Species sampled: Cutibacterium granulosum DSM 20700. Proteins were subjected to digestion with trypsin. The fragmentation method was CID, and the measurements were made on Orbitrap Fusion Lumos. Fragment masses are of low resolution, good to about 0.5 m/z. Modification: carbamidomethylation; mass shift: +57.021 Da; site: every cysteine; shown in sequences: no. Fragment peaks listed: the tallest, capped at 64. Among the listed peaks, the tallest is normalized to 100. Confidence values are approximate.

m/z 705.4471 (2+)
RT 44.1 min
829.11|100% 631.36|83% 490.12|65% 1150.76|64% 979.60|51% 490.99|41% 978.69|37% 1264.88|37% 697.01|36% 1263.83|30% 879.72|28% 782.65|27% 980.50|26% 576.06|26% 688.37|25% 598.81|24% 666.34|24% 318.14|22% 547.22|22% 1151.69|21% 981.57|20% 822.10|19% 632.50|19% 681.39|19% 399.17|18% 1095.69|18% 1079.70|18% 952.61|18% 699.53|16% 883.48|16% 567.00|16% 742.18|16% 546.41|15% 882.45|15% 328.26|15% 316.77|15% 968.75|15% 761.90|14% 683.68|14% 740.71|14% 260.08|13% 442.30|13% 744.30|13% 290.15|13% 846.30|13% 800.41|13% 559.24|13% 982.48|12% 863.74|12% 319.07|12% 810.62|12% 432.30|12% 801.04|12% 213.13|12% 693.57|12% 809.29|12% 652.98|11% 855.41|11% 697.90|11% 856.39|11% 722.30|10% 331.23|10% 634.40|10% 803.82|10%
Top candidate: TLINIRPVTAAIK - good
Mods: none; Error: +2.2 ppm; Intensity explained: 18%; Source protein: DNA-directed RNA polymerase subunit beta (rpoB, U1GE03); Species: Cutibacterium granulosum; Neutral mass: 1408.880 Da; Peptide ends: one end was not made by the enzyme; Residues whose order the peaks leave open: T1-I3, P7-A10
Matched peaks: 260.08 y2 | 328.26 b3 | 331.23 y3 | 442.30 b4 | 681.39 y7-H2O | 693.57 b6-H2O | 699.53 y7 | 855.41 y8 | 968.75 y9 | 1079.70 b10 | 1150.76 b11 | 1151.69 b11 isotope | 1263.83 b12